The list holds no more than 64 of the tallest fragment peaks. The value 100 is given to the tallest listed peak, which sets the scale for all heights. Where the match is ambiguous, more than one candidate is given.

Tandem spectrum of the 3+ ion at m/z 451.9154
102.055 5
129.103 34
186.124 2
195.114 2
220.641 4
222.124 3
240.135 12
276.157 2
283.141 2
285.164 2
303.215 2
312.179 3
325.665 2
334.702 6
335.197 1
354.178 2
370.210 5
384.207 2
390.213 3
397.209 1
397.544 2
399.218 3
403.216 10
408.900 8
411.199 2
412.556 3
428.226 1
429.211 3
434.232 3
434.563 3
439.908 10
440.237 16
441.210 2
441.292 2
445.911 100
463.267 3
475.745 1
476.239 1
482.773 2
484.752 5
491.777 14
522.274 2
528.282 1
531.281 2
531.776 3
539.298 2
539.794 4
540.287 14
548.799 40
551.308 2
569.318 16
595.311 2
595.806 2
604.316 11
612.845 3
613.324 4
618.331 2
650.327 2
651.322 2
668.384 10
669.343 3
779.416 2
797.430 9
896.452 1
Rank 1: EKNGKEVEHRK (near certain)
Monoisotopic mass: 1352.7161 Da | Precursor error: +6.1 ppm | Intensity explained: 72% | Cleavages seen: 10 of 10 | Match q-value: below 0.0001 | Source protein: Coenzyme F420 hydrogenase subunit beta (fruB, Q6LXG6) | Location: 264-274 | Species: Methanococcus maripaludis | Observed mass: 1352.724 Da
Peaks accounted for: 303.215 [y2], 220.641 [y3++], 569.318 [y4], 285.164 [y4++], 668.384 [y5], 797.430 [y6], 399.218 [y6++], 463.267 [y7++], 491.777 [y8++], 548.799 [y9++], 612.845 [y10++], 408.900 [y10+++], 429.211 [b4], 604.316 [b10++], 129.103 [y1-H2O], 551.308 [y4-H2O], 276.157 [y4-H2O++], 779.416 [y6-H2O], 390.213 [y6-H2O++], 482.773 [y8-H2O++], 539.794 [y9-H2O++], 240.135 [b2-H2O], 354.178 [b3-H2O], 411.199 [b4-H2O], 539.298 [b5-H2O], 384.207 [b7-H2O++], 896.452 [b8-H2O], 595.311 [b10-H2O++], 595.806 [b10-NH3++], 102.055 [a1], 445.911 [precursor-H2O+++], 186.124 [int. GK]

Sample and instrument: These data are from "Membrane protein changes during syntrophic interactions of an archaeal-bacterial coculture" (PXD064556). Organisms in this study: Nitratidesulfovibrio vulgaris str. Hildenborough and Methanococcus maripaludis S2. Recorded for this sample: material: whole cells; medium: CCMA medium, anaerobic, 37 °C; time: stationary phase. Peptides were generated by digestion with trypsin. Acquisition: HCD on Orbitrap Exploris 480.